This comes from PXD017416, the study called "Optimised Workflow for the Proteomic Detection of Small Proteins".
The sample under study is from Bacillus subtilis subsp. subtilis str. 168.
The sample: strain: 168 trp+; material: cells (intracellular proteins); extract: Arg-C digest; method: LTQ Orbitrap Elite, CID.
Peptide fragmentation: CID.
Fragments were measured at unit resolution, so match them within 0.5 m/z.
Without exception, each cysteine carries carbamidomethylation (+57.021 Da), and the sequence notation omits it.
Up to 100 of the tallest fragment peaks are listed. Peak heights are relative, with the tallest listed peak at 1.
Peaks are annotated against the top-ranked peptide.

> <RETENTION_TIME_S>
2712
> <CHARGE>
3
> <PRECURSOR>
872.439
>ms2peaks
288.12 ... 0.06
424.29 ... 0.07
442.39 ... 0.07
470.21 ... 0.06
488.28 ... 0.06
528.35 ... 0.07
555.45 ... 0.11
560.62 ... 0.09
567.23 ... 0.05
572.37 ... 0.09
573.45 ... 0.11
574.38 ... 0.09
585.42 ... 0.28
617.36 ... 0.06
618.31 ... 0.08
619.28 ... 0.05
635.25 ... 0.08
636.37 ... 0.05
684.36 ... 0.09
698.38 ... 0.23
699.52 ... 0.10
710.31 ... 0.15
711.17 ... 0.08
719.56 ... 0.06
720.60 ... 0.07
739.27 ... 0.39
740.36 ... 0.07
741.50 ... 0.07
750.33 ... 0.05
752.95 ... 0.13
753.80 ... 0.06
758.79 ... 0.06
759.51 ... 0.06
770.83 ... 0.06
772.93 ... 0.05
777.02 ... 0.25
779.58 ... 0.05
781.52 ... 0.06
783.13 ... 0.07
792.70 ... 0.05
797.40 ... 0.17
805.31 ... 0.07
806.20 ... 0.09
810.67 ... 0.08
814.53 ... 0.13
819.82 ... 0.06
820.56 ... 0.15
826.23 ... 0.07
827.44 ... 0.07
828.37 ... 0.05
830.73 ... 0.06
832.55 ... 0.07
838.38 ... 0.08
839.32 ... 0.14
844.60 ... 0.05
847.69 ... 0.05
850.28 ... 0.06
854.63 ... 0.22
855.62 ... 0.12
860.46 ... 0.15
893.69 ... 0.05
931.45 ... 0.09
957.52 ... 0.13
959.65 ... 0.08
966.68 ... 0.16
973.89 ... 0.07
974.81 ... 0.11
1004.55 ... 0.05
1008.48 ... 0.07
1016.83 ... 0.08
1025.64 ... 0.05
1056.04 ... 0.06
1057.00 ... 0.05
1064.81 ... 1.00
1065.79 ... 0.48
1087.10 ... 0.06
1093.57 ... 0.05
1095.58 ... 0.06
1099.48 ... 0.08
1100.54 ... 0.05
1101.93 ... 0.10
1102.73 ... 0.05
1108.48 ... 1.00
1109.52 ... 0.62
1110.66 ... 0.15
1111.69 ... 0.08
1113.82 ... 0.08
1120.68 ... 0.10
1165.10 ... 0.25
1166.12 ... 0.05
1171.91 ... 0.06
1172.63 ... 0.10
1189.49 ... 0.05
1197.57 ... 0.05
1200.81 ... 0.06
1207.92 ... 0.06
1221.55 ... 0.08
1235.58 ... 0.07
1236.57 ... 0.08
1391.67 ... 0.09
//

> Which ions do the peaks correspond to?
528.35 → y(4)+
698.38 → y(6)+ +IG
797.40 → y(7)+ +V
957.52 → y(8)+ +C
1120.68 → y(9)+ +Y
1235.58 → y(10)+ +D
1391.67 → y(12)+ +GV
752.95 → y(13)++ +L
810.67 → y(14)++ +D
931.45 → y(16)++ +LK
966.68 → y(17)++ +A
1064.81 → y(19)++ +PV
710.31 → y(19)+++
1108.48 → y(20)++ +S
739.27 → y(20)+++
1165.10 → y(21)++ +I
777.02 → y(21)+++
288.12 → b(3)+ +TGE
488.28 → b(5)+ +IS
684.36 → b(7)+ +PV
959.65 → b(18)++
585.42 → y(5)+ or b(6)+
699.52 → y(6)+ 13C

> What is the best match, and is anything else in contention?
  TGEISPVALKDLGVDYCVIGHSER | 99%